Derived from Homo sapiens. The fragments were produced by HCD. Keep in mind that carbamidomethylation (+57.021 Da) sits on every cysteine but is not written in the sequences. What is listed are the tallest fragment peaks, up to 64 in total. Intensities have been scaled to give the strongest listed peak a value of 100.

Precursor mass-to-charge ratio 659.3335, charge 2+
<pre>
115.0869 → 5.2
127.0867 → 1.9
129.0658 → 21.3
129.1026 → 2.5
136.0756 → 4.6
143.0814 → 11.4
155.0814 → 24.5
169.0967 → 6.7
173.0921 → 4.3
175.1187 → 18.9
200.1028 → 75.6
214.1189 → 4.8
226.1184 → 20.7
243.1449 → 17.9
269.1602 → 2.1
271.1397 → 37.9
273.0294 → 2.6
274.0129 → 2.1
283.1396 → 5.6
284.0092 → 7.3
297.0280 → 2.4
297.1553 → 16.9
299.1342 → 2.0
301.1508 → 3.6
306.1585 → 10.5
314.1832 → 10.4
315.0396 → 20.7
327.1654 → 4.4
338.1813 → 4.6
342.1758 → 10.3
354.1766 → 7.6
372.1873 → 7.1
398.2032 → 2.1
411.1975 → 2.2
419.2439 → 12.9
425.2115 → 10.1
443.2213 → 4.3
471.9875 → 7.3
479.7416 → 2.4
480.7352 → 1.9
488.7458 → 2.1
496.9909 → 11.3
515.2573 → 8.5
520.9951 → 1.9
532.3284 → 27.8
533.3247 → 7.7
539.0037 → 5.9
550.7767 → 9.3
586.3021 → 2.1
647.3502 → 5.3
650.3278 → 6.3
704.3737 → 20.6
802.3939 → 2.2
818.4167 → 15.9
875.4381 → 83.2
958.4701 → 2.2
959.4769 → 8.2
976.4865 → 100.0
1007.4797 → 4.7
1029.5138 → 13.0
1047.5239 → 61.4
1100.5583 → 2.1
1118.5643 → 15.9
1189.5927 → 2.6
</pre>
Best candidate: GAAAATGNGDILMR, 99%
Modified residues: none; Elemental formula: C53H92N18O19S; Explained intensity: 79%; Bond coverage: 12 of 13; Source protein: N(4)-(beta-N-acetylglucosaminyl)-L-asparaginase (AGA, P20933); Organism: Homo sapiens; Observed mass: 1316.652 Da
Assigned peaks: 115.0869 = internal AA-CO | 129.0658 = b2 | 143.0814 = internal AA | 155.0814 = internal AT-H2O | 173.0921 = internal AT | 175.1187 = y1 | 200.1028 = b3 | 214.1189 = internal AAA | 243.1449 = a4 | 271.1397 = b4 | 301.1508 = internal AATG | 306.1585 = y2 | 314.1832 = a5 | 342.1758 = b5 | 419.2439 = y3 | 425.2115 = b6-H2O | 443.2213 = b6 | 479.7416 = y9-H2O++ | 488.7458 = y9++ | 515.2573 = y10-H2O++ | 532.3284 = y4 | 550.7767 = y11-H2O++ | 586.3021 = y12-H2O++ | 647.3502 = y5 | 650.3278 = precursor-H2O++ | 704.3737 = y6 | 818.4167 = y7 | 875.4381 = y8 | 958.4701 = y9-H2O | 976.4865 = y9 | 1029.5138 = y10-H2O | 1047.5239 = y10 | 1100.5583 = y11-H2O | 1118.5643 = y11 | 1189.5927 = y12